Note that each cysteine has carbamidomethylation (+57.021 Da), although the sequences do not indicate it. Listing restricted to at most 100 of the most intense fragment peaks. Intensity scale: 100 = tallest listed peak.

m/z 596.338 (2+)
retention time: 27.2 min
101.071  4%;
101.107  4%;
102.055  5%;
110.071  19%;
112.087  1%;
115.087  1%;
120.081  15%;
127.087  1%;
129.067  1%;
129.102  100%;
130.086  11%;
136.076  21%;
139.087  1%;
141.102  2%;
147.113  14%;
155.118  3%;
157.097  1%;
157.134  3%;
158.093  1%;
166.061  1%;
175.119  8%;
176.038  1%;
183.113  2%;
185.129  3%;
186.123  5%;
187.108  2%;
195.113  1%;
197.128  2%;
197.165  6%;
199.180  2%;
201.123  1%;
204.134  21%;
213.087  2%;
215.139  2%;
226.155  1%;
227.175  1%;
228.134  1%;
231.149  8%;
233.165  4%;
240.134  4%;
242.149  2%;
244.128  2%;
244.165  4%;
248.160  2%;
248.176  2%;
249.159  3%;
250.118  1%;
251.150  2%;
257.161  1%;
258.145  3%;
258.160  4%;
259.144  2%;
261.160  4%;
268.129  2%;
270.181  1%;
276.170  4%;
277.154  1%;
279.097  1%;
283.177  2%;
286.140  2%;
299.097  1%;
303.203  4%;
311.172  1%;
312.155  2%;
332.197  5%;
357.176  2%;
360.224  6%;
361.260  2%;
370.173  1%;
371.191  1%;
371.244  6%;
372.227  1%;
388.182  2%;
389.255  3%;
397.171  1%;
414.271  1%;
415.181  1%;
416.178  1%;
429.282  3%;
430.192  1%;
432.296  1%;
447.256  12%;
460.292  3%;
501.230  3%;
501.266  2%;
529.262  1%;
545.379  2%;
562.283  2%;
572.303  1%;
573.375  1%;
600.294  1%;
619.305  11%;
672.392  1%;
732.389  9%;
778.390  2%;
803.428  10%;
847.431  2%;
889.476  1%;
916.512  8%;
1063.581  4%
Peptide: KFLALGDSGVGK (high, 99%)
Formula: C54H90N14O16 | Theoretical neutral mass: 1190.6659 Da | Explained intensity: 62% | Bond coverage: 11 of 11 | From protein: Ras-related protein Rab-27A (RAB27A, P51159) | Location: 11-22 | Precursor neutral mass: 1190.661 Da | Order not shown by the fragments: none
Peak labels:
y1 +K	147.113
y2 +G	204.134
y3 +V	303.203
y4 +G	360.224
y5 +S	447.256
y6 +D	562.283
y7 +G	619.305
y8 +L	732.389
y9 +A	803.428
y10 +L	916.512
y11 +F	1063.581
b2 +KF	276.170
b3 +L	389.255
b4 +A	460.292
b5 +L	573.375
b9	889.476
y1-H2O	129.102
y1-NH3	130.086
y2-H2O	186.123
y2-NH3	187.108
b2-H2O	258.160
b2-NH3	259.144
b3-H2O	371.244
b3-NH3	372.227
a1	101.107
a2	248.176
a3	361.260
a4	432.296
a5	545.379
internal ALG	242.149
internal SGV	244.128
internal LGD	286.140
internal FLA	332.197
internal ALGD	357.176
imm. F	120.081

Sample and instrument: Derived from Homo sapiens. Recorded for this sample: clinical group: histologically normal; time: adult; material: B cells; extract: basic reversed-phase peptide fractionation; method: basic reversed-phase fractionation, LTQ Orbitrap Velos; fraction: 10. Fragmentation = HCD.